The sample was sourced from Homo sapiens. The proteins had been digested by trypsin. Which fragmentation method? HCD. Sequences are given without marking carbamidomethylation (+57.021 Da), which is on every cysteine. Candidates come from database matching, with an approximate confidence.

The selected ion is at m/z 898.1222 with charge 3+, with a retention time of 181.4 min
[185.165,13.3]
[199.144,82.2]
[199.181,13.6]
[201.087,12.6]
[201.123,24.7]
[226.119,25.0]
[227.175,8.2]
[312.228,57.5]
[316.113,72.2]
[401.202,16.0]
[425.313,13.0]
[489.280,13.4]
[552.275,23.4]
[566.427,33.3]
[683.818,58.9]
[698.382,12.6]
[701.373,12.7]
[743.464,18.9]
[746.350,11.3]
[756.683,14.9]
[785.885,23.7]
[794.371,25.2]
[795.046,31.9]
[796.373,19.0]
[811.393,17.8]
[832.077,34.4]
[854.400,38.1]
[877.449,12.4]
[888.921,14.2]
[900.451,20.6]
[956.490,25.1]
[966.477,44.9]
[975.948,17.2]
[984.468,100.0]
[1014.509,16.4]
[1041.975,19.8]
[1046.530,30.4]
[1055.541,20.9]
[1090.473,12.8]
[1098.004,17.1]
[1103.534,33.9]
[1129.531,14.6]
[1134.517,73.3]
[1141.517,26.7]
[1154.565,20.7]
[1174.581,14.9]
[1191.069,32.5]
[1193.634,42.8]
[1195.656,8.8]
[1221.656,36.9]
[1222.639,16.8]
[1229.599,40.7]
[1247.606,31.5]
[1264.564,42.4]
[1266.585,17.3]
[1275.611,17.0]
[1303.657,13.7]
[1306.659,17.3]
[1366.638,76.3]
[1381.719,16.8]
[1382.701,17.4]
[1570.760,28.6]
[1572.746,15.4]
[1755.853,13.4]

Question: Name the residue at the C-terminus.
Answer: R, that is, arginine.

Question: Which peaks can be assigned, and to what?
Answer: 199.144 is b2, 312.228 is b3, 425.313 is b4, 489.280 is y4, 552.275 is y9++, 785.885 is y14++, 796.373 is y6, 832.077 is y22+++, 854.400 is y15++, 966.477 is y8, 975.948 is y17-NH3++, 984.468 is y17++, 1041.975 is y18++, 1103.534 is y9, 1134.517 is y20++, 1174.581 is y10, 1191.069 is y21++, 1247.606 is y22++, 1570.760 is y14

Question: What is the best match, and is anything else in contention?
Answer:
- VVILGQDPYHGPNQAHGLCFSVQR (very high, 99%)